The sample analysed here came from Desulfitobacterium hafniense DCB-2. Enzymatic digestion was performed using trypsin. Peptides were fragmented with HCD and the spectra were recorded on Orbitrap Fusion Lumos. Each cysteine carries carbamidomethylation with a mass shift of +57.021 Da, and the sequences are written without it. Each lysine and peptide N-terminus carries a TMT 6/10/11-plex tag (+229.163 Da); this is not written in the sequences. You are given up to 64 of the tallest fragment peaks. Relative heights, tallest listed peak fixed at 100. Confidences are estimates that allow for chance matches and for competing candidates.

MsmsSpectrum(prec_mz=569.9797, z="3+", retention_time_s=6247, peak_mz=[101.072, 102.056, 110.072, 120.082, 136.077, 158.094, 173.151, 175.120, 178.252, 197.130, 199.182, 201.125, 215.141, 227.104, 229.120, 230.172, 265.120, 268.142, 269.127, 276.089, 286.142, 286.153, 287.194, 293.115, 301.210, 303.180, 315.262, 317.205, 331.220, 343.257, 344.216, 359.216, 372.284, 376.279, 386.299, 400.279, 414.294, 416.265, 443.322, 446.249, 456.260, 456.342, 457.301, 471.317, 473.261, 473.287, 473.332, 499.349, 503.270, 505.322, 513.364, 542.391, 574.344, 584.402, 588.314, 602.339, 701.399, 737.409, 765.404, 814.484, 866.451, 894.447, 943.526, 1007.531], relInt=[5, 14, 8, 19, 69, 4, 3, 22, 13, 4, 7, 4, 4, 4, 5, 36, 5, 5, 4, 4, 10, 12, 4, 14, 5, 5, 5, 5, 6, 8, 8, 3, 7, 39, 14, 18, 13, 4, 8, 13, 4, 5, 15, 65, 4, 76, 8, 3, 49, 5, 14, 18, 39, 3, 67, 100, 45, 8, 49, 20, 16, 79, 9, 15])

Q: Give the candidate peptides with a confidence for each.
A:
1. SEGVYELIDGLQR, 0.99

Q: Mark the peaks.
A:
* 602.339 = b4
* 894.447 = b6
* 473.287 = y4
* 136.077 = Imm-Y
* 588.314 = y5
* 503.270 = b3
* 765.404 = b5
* 701.399 = y6
* 574.344 = a4
* 230.172 = cleaved tag
* 175.120 = y1
* 814.484 = y7
* 866.451 = a6
* 1007.531 = b7
* 102.056 = Imm-E
* 293.115 = int YE
* 446.249 = b2
* 286.153 = y2-NH3
* 286.142 = int EGV
* 943.526 = y8
* 737.409 = a5
* 303.180 = y2
* 317.205 = b1
* 265.120 = int YE-CO
* 229.120 = int ID
* 101.072 = Imm-Q
* 456.260 = y4-NH3
* 416.265 = y3
* 201.125 = int ID-CO
* 158.094 = y1-NH3

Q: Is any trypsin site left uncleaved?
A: Missed cleavages: none.

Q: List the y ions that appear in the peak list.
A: y1, y2, y3, y4, y5, y6, y7 and y8.